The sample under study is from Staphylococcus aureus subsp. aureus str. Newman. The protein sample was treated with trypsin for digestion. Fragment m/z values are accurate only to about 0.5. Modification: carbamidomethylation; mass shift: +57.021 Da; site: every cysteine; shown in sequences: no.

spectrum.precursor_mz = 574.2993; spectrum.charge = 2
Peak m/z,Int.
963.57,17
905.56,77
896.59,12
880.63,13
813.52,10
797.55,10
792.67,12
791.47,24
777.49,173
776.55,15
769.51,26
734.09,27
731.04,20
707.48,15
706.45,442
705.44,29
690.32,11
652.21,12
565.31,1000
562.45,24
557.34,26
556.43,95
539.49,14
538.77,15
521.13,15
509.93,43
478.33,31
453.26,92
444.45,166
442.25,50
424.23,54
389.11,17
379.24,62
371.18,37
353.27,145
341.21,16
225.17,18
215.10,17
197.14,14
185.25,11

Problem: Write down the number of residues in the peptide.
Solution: Residue count: 10.

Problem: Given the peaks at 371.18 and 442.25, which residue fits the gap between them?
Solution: Peak-to-peak difference 71.07; matches alanine (A), residue mass 71.04.

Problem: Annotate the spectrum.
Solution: y3 at 379.24; y4 at 478.33; y6 at 706.45; y7 at 777.49; y8 at 905.56; y8++ at 453.26; y9++ at 509.93; b3 at 371.18; b4 at 442.25; b7 at 769.51; b9 at 963.57; b3-H2O at 353.27; b4-H2O at 424.23; parent-H2O++ at 565.31; y6 13C at 707.48

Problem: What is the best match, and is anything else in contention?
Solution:
1) EIQAPMVGHR[+10.0083] (0.99)

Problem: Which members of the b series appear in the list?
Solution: b3, b4, b7 and b9.

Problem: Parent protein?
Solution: Aminotransferase, class V (NWMN_1616, A0A0H3K8Z8), residues 23 to 32.